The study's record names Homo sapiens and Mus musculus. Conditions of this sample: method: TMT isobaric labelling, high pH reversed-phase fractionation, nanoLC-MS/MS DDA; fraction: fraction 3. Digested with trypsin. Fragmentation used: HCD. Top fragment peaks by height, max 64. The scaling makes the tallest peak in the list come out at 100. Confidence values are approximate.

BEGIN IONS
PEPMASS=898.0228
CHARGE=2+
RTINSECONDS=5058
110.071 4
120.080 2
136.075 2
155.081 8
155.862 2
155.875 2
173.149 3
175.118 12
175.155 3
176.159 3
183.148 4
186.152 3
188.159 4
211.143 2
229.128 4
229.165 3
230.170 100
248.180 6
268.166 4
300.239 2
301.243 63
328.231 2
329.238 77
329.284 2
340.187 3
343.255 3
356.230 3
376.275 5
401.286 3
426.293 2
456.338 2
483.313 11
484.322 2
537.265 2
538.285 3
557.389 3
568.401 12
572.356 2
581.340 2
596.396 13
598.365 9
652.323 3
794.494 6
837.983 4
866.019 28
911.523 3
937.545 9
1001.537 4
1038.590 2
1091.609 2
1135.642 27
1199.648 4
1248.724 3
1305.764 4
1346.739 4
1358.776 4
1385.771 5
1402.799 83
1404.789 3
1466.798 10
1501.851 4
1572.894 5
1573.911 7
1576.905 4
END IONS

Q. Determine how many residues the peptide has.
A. Residue count: 14.

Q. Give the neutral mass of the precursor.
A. It is 1794.031 Da, since (m/z − 1.00728) × 2 gives that value.

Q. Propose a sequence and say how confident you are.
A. (+229.16)-VPGLPTPIENM(+15.99)ILR
Chance of being right: 99%
Runners-up: n/a

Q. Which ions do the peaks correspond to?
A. 175.118 = y1 | 230.170 = tag ion | 268.166 = int PGL | 301.243 = a1 | 329.238 = b1 | 340.187 = int PIE | 401.286 = y3 | 426.293 = b2 | 483.313 = b3 | 484.322 = y4-CH4SO | 538.285 = int PTPIE | 568.401 = a4 | 596.396 = b4 | 598.365 = y5-CH4SO | 794.494 = b6 | 866.019 = p-CH4SO²⁺ | 937.545 = y8-CH4SO | 1001.537 = y8 | 1038.590 = y9-CH4SO | 1135.642 = y10-CH4SO | 1199.648 = y10 | 1248.724 = y11-CH4SO | 1402.799 = y13-CH4SO | 1466.798 = y13

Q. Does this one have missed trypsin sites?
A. No missed sites.